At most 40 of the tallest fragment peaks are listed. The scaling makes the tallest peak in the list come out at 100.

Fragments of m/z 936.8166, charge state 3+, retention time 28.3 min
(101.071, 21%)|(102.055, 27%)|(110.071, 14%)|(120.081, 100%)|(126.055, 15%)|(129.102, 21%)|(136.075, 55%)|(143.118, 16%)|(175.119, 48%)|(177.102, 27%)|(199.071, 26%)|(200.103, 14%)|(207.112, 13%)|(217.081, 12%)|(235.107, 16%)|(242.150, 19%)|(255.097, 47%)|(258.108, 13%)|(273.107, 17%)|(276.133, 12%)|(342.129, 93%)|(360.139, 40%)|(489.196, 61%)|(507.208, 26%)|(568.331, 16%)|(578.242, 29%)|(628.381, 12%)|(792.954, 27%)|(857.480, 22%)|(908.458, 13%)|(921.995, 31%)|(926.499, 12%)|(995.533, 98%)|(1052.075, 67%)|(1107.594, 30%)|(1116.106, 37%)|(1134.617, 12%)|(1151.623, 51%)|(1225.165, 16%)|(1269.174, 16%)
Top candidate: [+42.0106]-TESFAQLFEESLKEIETRPGSIVR - 0.90
Calculated monoisotopic mass: 2807.4341 Da; Error: -2.2 ppm; Explained intensity: 81%; Bond coverage: 11 of 23; Order not shown by the fragments: T1-E2, S11-R18, P19-V23
Ions assigned: 101.071 = imm. Q; 102.055 = imm. E; 120.081 = imm. F; 175.119 = y1; 199.071 = int. ES-H2O; 200.103 = int. AQ; 207.112 = int. SF-CO; 217.081 = int. ES; 235.107 = int. SF; 242.150 = int. QL; 255.097 = b2-H2O; 273.107 = b2; 342.129 = b3-H2O; 360.139 = b3; 489.196 = b4-H2O; 507.208 = b4; 578.242 = b5; 628.381 = y6; 792.954 = y14++; 857.480 = y15++; 921.995 = y16++; 995.533 = y17++; 1052.075 = y18++; 1107.594 = y19-NH3++; 1116.106 = y19++; 1151.623 = y20++; 1225.165 = y21++

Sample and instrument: Digestion enzyme: trypsin. Instrument: Q Exactive HF, HCD.